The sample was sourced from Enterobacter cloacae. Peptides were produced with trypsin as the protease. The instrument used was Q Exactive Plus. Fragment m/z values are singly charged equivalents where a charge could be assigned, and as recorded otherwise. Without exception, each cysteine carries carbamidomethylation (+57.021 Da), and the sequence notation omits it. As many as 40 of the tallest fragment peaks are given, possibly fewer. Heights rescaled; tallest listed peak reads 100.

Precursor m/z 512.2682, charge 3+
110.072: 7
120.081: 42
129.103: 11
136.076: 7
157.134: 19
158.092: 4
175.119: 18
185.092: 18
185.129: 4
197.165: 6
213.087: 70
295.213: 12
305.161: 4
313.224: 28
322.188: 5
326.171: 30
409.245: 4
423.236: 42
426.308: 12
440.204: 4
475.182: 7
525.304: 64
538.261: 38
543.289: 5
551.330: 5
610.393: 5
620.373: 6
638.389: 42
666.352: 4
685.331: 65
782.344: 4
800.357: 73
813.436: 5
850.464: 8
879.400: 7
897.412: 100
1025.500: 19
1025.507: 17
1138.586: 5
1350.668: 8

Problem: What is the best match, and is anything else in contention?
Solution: KAIPDLPDFDTFR, probability 99%

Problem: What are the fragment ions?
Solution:
y7	897.412
y6	800.357
int PD	213.087
y5	685.331
b5	525.304
y3	423.236
imm F	120.081
b6	638.389
y4	538.261
int IPD	326.171
b3	313.224
int AI-CO	157.134
int PD-CO	185.092
y1	175.119
b3-H2O	295.213
b8	850.464
int PDFD	475.182
y7-H2O	879.400
b6-H2O	620.373
a6	610.393
y2	322.188
y7-H2O++	440.204
y1-NH3	158.092
int AI	185.129
y2-NH3	305.161
y6-H2O	782.344

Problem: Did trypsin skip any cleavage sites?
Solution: 1 missed, following K1.

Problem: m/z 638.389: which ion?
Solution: Identity of m/z 638.389: b6 - the first 6 residues (KAIPDL), charge 1+.